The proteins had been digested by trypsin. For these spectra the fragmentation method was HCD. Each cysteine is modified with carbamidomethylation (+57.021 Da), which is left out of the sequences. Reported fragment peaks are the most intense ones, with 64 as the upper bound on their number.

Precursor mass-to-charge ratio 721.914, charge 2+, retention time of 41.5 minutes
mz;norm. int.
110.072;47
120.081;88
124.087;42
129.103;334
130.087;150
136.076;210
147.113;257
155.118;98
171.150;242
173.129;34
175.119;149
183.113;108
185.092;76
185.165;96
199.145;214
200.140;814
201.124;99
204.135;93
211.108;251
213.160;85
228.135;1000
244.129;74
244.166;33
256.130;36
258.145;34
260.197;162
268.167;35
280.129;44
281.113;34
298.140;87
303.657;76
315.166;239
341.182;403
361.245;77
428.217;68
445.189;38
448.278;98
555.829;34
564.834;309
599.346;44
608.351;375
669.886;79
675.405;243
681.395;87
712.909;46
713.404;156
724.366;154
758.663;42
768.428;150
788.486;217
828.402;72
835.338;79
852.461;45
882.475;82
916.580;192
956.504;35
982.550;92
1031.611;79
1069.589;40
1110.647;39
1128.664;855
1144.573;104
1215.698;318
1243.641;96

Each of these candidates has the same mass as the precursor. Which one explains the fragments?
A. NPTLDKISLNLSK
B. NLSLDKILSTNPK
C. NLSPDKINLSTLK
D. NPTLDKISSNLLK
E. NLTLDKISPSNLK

C
For the b and y ions, the match counts are 2 for A, 8 for B, 16 for C, 3 for D and 7 for E.

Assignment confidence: 0.99
Peak annotations: {"129.10": "y1-H2O", "130.09": "y1-NH3", "147.11": "y1", "173.13": "LS-CO internal", "183.11": "LS-H2O internal", "185.09": "SP internal", "200.14": "a2", "201.12": "LS internal", "211.11": "b2-NH3", "228.14": "b2", "244.13": "DK internal", "260.20": "y2", "298.14": "b3-NH3", "315.17": "b3", "341.18": "PDK internal", "361.25": "y3", "428.22": "SPDK internal", "448.28": "y4", "555.83": "y10-H2O++", "564.83": "y10++", "599.35": "y11-H2O++", "608.35": "y11++", "675.41": "y6", "681.40": "PDKINL internal", "712.91": "precursor-H2O++", "713.40": "precursor-NH3++", "768.43": "b7", "788.49": "y7", "882.48": "b8", "916.58": "y8", "1031.61": "y9", "1110.65": "y10-H2O", "1128.66": "y10", "1215.70": "y11"}